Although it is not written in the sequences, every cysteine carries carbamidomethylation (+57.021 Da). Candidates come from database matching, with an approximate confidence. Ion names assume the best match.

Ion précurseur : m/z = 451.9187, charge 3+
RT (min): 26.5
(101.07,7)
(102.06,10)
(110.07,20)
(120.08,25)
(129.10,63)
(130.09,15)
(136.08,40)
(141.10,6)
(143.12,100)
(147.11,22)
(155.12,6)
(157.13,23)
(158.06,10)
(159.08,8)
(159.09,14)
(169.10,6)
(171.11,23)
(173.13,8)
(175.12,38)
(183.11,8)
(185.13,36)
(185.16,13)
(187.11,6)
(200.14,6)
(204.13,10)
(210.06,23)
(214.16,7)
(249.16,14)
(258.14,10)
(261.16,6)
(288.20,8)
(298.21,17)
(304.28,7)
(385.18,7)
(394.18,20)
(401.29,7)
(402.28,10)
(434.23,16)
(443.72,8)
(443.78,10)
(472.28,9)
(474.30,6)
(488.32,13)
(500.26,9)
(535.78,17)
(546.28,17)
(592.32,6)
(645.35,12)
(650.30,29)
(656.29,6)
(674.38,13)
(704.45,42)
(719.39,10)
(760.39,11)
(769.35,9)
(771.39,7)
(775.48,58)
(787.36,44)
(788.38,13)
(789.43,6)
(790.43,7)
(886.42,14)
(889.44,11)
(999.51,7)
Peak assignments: a(2) = 143.12, y(1)-H2O = 129.10, y(7) = 787.36, b(7) = 704.45, y(6) = 650.30, b(2) = 171.11, y(1) = 147.11, Imm-H = 110.07, y(7)(2+) = 394.18, int LAL = 298.21, y(10)(2+) = 535.78, y(1)-NH3 = 130.09, y(8) = 886.42, y(2)-H2O = 258.14, Imm-E = 102.06, y(7)-H2O = 769.35, y(9)(2+) = 500.26, y(8)(2+) = 443.72, y(7)-H2O(2+) = 385.18, y(9) = 999.51, y(11)(2+) = 592.32
Possible identities:
1. AVLALVHTDASEK | 0.99
Mods: none
Precursor mass error: +3.2 ppm
Intensity explained: 46%
Bond coverage: 7 of 12
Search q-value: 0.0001
From protein: Eukaryotic translation initiation factor 2A (TGGT1_258740, S7UYS4)
Location: 277-289
Observed mass: 1352.734 Da
Order taken from the database: A1-V2, T8-E12

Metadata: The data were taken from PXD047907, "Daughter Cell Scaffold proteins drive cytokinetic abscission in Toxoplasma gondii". The sample was taken from Toxoplasma gondii GT1. Tachyzoite lysates immunoprecipitated with anti-HA (Protein A beads); inputs urea/trypsin digested, IPs digested with iST kit (Trypsin/LysC); nanoLC C18 90 min gradient on Q Exactive HF, DDA top20 HCD. Recorded for this sample: material: tachyzoites. Proteins were subjected to digestion with trypsin.